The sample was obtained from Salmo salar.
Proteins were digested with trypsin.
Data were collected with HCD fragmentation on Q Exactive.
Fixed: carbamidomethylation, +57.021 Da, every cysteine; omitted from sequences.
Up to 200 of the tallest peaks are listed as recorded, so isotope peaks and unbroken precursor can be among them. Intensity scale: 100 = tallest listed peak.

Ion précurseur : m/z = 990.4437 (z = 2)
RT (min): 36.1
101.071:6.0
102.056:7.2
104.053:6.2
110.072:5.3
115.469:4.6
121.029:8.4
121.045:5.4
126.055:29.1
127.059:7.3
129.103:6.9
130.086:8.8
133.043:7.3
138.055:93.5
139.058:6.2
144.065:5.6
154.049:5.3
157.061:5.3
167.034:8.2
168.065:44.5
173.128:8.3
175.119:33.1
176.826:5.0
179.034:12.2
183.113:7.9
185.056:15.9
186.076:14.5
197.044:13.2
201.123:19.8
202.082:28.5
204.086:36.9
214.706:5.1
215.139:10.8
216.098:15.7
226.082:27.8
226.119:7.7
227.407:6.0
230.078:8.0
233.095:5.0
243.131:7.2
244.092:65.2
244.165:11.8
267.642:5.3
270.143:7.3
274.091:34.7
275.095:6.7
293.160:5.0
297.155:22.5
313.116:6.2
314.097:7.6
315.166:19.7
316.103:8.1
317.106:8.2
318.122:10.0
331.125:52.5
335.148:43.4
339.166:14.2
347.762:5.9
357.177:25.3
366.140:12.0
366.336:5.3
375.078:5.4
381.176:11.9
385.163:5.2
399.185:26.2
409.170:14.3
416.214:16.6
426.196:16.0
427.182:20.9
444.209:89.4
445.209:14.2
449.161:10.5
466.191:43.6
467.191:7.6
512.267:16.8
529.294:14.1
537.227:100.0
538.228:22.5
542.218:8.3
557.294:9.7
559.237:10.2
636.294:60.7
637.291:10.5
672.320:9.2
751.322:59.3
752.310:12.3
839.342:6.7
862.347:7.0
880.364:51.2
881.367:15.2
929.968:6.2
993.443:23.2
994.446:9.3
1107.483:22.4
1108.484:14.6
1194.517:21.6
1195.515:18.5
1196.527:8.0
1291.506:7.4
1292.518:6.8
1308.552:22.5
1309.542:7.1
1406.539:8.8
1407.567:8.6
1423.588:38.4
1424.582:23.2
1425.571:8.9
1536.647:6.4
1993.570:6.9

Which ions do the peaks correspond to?
102.056 immonium E, 104.053 immonium M, 133.043 immonium C(cam), 173.128 a2, 175.119 y1, 183.113 b2-H2O, 201.123 b2, 202.082 int. SN, 215.139 int. EI-CO, 216.098 int. NE-CO, 226.082 int. NE-H2O, 230.078 int. DN, 243.131 int. EI, 244.092 int. NE, 297.155 b3-H2O, 313.116 int. SNE-H2O, 315.166 b3, 317.106 int. DNS, 318.122 y2-NH3, 331.125 int. SNE, 335.148 y2, 339.166 int. NEI-H2O, 357.177 int. NEI, 416.214 a4, 426.196 b4-H2O, 427.182 b4-NH3, 444.209 b4, 445.209 b4 iso1, 449.161 y3-NH3, 466.191 y3, 467.191 y3 iso1, 529.294 a5, 537.227 y4, 538.228 y4 iso1, 557.294 b5, 636.294 y5, 637.291 y5 iso1, 672.320 b6, 751.322 y6, 862.347 y7-H2O, 880.364 y7, 881.367 y7 iso1, 993.443 y8, 994.446 y8 iso1, 1107.483 y9, 1108.484 y9 iso1, 1194.517 y10, 1195.515 y10 iso1, 1196.527 y10 iso2, 1308.552 y11, 1423.588 y12, 1424.582 y12 iso1

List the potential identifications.
LSNEIDNSNLEDVAMCR
Confidence in the match: very high
Close rivals: none found

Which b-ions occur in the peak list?
b2, b3, b4, b5 and b6.

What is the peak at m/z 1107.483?
Ion: y9. m/z: 1107.483. Corresponds to the last 9 residues (NLEDVAMCR), charge 1+.